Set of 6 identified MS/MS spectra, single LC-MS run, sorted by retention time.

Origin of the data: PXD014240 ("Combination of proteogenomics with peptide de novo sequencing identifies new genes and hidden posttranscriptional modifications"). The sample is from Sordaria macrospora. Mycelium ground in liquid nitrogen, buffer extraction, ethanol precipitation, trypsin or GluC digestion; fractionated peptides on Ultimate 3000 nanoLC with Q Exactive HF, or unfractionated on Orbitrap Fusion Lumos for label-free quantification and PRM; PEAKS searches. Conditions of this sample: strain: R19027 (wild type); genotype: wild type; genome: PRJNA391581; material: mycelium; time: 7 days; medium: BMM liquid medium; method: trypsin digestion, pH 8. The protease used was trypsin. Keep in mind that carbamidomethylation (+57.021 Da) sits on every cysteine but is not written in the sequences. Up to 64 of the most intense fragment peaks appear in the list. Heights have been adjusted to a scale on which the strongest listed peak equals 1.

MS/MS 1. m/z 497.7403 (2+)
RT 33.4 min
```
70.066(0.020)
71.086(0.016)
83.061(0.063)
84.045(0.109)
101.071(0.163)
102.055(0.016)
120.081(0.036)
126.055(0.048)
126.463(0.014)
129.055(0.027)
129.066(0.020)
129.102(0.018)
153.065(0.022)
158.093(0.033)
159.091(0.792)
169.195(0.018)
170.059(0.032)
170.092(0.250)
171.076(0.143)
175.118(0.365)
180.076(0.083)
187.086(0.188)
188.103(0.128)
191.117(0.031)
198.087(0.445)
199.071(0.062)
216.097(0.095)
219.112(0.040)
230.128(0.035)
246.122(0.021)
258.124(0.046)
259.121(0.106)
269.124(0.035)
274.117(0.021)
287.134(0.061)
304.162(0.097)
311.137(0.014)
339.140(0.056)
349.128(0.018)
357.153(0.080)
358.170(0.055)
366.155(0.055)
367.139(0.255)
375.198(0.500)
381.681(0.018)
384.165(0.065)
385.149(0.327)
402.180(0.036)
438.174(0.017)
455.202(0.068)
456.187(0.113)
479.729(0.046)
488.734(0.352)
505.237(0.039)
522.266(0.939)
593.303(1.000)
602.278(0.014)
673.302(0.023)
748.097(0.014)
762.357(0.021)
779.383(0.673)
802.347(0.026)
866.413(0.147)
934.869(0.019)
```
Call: QSWAFAER [secure, 99%]
Modifications: none | Taxon: Sordaria macrospora
Ions assigned: 593.30 [y5] | 522.27 [y4] | 159.09 [imm(W)] | 779.38 [y6] | 375.20 [y3] | 198.09 [b2-H2O] | 175.12 [y1] | 488.73 [prec-H2O²⁺] | 385.15 [b3-NH3] | 101.07 [a1] | 866.41 [y7] | 188.10 [a2] | 456.19 [b4-NH3] | 84.05 [imm(E-H2O)] | 304.16 [y2] | 216.10 [b2] | 455.20 [b4-H2O] | 384.17 [b3-H2O] | 199.07 [b2-NH3] | 287.13 [y2-NH3] | 358.17 [y3-NH3] | 258.12 [int WA] | 219.11 [int AF] | 505.24 [y4-NH3] | 120.08 [imm(F)] | 402.18 [b3] | 230.13 [int WA-CO] | 158.09 [y1-NH3] | 191.12 [int AF-CO] | 802.35 [b7-H2O] | 673.30 [b6-H2O] | 274.12 [int SW] | 762.36 [y6-NH3] | 246.12 [int SW-CO] | 381.68 [y6-NH3²⁺] | 102.06 [imm(E)]

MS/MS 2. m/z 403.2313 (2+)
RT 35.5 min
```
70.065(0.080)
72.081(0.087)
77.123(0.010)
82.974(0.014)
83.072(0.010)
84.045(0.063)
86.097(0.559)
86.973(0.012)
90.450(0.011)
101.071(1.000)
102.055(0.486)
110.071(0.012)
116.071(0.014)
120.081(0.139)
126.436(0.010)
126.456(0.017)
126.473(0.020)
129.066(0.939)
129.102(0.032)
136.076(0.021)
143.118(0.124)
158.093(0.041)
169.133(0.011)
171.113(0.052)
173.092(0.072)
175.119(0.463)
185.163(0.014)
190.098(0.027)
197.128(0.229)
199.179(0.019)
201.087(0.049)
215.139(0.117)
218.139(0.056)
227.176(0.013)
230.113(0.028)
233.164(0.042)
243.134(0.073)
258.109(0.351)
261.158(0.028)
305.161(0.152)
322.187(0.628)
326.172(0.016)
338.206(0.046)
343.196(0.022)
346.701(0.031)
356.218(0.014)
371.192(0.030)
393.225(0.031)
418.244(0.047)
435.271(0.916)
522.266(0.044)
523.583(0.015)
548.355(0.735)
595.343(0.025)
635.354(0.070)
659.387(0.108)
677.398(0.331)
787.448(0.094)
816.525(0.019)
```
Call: GAEIIFR [secure, 99%]
Modifications: none | Taxon: Sordaria macrospora
Ions assigned: 101.07 [a2] | 129.07 [b2] | 435.27 [y3] | 548.36 [y4] | 322.19 [y2] | 86.10 [imm(L/I)] | 102.06 [imm(E)] | 175.12 [y1] | 258.11 [b3] | 677.40 [y5] | 305.16 [y2-NH3] | 120.08 [imm(F)] | 215.14 [int EI-CO] | 659.39 [y5-H2O] | 243.13 [int EI] | 173.09 [int AE-CO] | 84.05 [imm(E-H2O)] | 201.09 [int AE] | 418.24 [y3-NH3] | 338.21 [int EII-H2O] | 233.16 [int IF-CO] | 158.09 [y1-NH3] | 371.19 [b4] | 230.11 [a3] | 261.16 [int IF] | 343.20 [a4] | 199.18 [int II-CO] | 356.22 [int EII] | 227.18 [int II]

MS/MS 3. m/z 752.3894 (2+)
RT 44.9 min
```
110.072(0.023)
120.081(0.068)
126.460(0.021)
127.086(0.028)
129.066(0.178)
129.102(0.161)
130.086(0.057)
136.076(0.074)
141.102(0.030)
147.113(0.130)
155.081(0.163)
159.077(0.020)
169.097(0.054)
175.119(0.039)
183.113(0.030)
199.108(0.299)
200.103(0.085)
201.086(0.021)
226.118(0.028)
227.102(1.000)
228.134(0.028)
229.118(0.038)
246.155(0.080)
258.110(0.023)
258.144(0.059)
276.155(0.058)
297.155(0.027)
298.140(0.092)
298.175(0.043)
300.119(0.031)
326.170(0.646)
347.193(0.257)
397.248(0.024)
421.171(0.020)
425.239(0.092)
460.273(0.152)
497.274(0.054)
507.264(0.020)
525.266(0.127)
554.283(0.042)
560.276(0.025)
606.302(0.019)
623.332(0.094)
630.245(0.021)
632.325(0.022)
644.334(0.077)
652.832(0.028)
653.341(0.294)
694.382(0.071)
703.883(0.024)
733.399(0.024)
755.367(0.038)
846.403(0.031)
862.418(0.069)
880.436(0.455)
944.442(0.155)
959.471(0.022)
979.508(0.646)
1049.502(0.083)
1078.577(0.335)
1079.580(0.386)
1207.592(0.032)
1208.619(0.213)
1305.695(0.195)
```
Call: GAAPEVVEGAYIAEK [secure, 99%]
Modifications: none | Taxon: Sordaria macrospora
Ions assigned: 326.17 [int PEV] | 979.51 [y9] | 880.44 [y8] | 1079.58 [y10 M+1] | 1078.58 [y10] | 347.19 [y3] | 129.07 [b2] | 129.10 [y1-H2O] | 460.27 [y4] | 147.11 [y1] | 525.27 [b6] | 623.33 [y5] | 425.24 [int PEVV] | 298.14 [int APE] | 200.10 [b3] | 644.33 [y12-NH3²⁺] | 136.08 [imm(Y)] | 694.38 [y6] | 258.14 [y2-H2O] | 276.16 [y2] | 130.09 [y1-NH3] | 497.27 [a6] | 554.28 [int PEVVE] | 652.83 [y12²⁺] | 297.16 [b4] | 258.11 [int EGA] | 421.17 [int EGAY]

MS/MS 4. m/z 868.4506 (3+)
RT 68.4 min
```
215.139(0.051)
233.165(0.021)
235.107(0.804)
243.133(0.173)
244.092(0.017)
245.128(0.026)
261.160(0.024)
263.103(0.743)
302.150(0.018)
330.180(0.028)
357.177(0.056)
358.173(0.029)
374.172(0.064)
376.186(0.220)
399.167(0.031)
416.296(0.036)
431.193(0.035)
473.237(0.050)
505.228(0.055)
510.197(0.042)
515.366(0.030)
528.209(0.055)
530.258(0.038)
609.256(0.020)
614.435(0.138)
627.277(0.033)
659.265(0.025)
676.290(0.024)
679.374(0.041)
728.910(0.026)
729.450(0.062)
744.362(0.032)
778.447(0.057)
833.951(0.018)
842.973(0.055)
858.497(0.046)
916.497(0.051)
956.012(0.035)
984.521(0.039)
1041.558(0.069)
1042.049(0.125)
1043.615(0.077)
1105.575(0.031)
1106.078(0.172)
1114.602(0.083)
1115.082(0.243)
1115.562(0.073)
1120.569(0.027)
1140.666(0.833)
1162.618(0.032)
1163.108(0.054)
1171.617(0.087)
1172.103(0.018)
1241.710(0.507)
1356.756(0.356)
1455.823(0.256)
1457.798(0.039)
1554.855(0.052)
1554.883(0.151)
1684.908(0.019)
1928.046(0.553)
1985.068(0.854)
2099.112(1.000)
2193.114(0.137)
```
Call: DFLENGPFEVVDTPGKEDVVLKR [secure, 99%]
Modifications: none | Taxon: Sordaria macrospora
Ions assigned: 2099.11 [y19] | 1985.07 [y18] | 1140.67 [y10] | 235.11 [a2] | 263.10 [b2] | 1928.05 [y17] | 1241.71 [y11] | 1356.76 [y12] | 1455.82 [y13] | 376.19 [b3] | 243.13 [int LE] | 1106.08 [y20-NH3²⁺] | 1554.88 [y14] | 614.44 [y5] | 1114.60 [y20²⁺] | 1043.62 [y9] | 1041.56 [y19-NH3²⁺] | 374.17 [int PFE] | 729.45 [y6] | 357.18 [int LEN] | 505.23 [b4] | 215.14 [int LE-CO] | 473.24 [int PFEV] | 858.50 [y7] | 984.52 [y18-NH3²⁺] | 416.30 [y3] | 956.01 [y17-NH3²⁺] | 431.19 [int GPFE] | 1162.62 [y21-NH3²⁺] | 1105.58 [y20-H2O²⁺] | 515.37 [y4] | 358.17 [b3-H2O] | 245.13 [int PF] | 659.27 [b6-NH3] | 676.29 [b6] | 261.16 [int FL] | 233.17 [int FL-CO] | 833.95 [y15-NH3²⁺] | 302.15 [int GPF] | 244.09 [int EN]

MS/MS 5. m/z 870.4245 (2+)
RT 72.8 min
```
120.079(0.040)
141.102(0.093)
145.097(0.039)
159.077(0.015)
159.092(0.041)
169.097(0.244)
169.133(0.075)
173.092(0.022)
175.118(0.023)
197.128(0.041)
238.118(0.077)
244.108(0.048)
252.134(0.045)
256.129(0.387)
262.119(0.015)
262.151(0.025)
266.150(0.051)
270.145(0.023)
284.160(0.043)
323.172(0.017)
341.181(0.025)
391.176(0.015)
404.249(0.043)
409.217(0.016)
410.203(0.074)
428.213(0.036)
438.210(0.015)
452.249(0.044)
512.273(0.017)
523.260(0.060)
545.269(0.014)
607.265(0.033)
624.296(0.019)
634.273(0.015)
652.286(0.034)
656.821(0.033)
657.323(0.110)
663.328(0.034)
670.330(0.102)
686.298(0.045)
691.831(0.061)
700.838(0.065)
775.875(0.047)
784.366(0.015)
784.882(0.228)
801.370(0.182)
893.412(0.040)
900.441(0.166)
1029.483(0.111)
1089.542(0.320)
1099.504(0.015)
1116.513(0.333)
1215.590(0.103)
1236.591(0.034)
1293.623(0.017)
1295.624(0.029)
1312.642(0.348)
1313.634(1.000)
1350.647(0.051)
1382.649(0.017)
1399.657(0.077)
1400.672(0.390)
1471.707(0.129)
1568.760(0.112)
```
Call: ATPASPVSEVMFNFSR [secure, 99%]
Modifications: none | Taxon: Sordaria macrospora
Ions assigned: 256.13 [int PAS] | 1312.64 [y11] | 1116.51 [y9] | 169.10 [int PA] | 801.37 [y6] | 900.44 [y7] | 1029.48 [y8] | 1215.59 [y10] | 670.33 [y5] | 141.10 [int PA-CO] | 1399.66 [y12] | 238.12 [int PAS-H2O] | 169.13 [int PV-CO] | 410.20 [b5-H2O] | 691.83 [y12-NH3²⁺] | 523.26 [y4] | 266.15 [int SPV-H2O] | 775.88 [y14-NH3²⁺] | 252.13 [b3-H2O] | 452.25 [int PASPV] | 284.16 [int SPV] | 197.13 [int PV] | 120.08 [imm(F)] | 145.10 [a2] | 428.21 [b5] | 656.82 [y11²⁺] | 341.18 [b4] | 262.15 [y2] | 270.15 [b3] | 175.12 [y1] | 173.09 [b2] | 512.27 [int PVSEV] | 1382.65 [y12-NH3] | 323.17 [b4-H2O] | 409.22 [y3] | 262.12 [int FN] | 159.08 [int AS]
Likely also present: WGFGGFPVTESGDIGSK/2 at m/z 870.91, with 244.11 [b2] | 391.18 [b3] | 404.25 [y4] | 652.29 [b6] | 663.33 [y7] | 1089.54 [y11] | 1293.62 [y13] | 1350.65 [y14]

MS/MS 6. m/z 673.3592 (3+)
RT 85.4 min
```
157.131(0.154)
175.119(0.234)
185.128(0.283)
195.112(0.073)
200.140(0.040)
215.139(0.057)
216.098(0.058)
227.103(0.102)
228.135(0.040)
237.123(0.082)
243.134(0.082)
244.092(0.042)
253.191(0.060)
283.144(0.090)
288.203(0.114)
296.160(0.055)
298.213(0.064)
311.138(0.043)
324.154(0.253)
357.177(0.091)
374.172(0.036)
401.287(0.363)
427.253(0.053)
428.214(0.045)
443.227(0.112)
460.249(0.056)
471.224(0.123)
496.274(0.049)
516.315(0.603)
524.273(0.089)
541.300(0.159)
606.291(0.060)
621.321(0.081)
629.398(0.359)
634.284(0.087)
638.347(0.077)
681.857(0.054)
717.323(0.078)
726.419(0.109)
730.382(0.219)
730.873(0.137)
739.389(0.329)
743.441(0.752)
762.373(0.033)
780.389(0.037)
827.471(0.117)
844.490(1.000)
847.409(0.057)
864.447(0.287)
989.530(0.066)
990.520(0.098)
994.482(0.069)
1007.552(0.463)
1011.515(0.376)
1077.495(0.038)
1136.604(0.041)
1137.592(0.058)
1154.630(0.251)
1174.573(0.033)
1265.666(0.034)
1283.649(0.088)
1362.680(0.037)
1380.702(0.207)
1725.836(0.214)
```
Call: IALENPPEFYTNLDIIR [secure, 99%]
Modifications: none | Taxon: Sordaria macrospora
Ions assigned: 844.49 [y7] | 743.44 [y6] | 516.32 [y4] | 1007.55 [y8] | 1011.52 [b9] | 401.29 [y3] | 629.40 [y5] | 739.39 [y12²⁺] | 864.45 [b8] | 185.13 [b2] | 324.15 [int PPE] | 1154.63 [y9] | 175.12 [y1] | 730.38 [y12-H2O²⁺] | 541.30 [b5] | 730.87 [y12-NH3²⁺] | 471.22 [int PPEF] | 288.20 [y2] | 726.42 [y6-NH3] | 227.10 [int PE] | 990.52 [y8-NH3] | 357.18 [int LEN] | 283.14 [int FY-CO] | 524.27 [b5-NH3] | 634.28 [int PPEFY] | 243.13 [int LE] | 621.32 [b6-NH3] | 638.35 [b6] | 195.11 [int PP] | 994.48 [b9-NH3] | 298.21 [b3] | 1137.59 [y9-NH3] | 216.10 [int TN] | 215.14 [int LE-CO] | 681.86 [y11-H2O²⁺] | 427.25 [b4] | 428.21 [int ALEN] | 311.14 [int FY] | 244.09 [int EN] | 1136.60 [y9-H2O] | 228.14 [int NL] | 200.14 [int NL-CO] | 374.17 [int PEF] | 1174.57 [b10]